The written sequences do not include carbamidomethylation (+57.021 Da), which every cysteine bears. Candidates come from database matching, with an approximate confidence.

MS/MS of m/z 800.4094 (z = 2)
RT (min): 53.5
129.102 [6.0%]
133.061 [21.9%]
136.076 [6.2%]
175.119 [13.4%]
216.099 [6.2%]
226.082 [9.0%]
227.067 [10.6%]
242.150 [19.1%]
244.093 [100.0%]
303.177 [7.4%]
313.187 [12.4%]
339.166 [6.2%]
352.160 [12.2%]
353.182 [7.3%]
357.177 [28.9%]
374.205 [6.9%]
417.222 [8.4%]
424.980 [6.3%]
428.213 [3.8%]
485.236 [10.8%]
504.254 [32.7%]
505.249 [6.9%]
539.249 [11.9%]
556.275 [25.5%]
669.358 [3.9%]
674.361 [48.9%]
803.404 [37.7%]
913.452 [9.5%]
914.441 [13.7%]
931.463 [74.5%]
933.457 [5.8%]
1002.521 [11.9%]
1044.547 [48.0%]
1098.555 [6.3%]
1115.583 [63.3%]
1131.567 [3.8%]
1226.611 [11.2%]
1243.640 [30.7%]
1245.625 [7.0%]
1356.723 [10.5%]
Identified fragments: 175.119 -> y1 +R | 303.177 -> y2 +Q | 417.222 -> y3 +N | 504.254 -> y4 +S | 674.361 -> y6 +GI | 803.404 -> y7 +E | 931.463 -> y8 +Q | 1044.547 -> y9 +I | 1115.583 -> y10 +A | 1243.640 -> y11 +Q | 1356.723 -> y12 +L | 244.093 -> b2 +DQ | 357.177 -> b3 +L | 485.236 -> b4 +Q | 556.275 -> b5 +A | 669.358 -> b6 +I | 913.452 -> y8-H2O | 914.441 -> y8-NH3 | 1098.555 -> y10-NH3 | 1226.611 -> y11-NH3 | 226.082 -> b2-H2O | 227.067 -> b2-NH3 | 339.166 -> b3-H2O | 539.249 -> b5-NH3 | 216.099 -> a2 | 242.150 -> int(QL) | 313.187 -> int(LQA) | 428.213 -> int(IQEG)
Ranked matches:
- DQLQAIQEGISNQR (prob. 0.99)
Formula: C65H110N22O25
Mass error: +1.9 ppm
Intensity explained: 87%
Cleavages seen: 11 of 13
Source protein: Muscle-specific protein 300 kDa (Msp300, M9MRD1)
Location: 10655-10668
Observed mass: 1598.804 Da
Order not shown by the fragments: D1-Q2, G9-I10

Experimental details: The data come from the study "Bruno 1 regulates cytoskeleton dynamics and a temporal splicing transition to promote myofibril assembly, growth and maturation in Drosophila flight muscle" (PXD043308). Sample organism: Drosophila melanogaster. The sample was digested using trypsin. MS2 spectra: HCD, acquired on Q Exactive HF.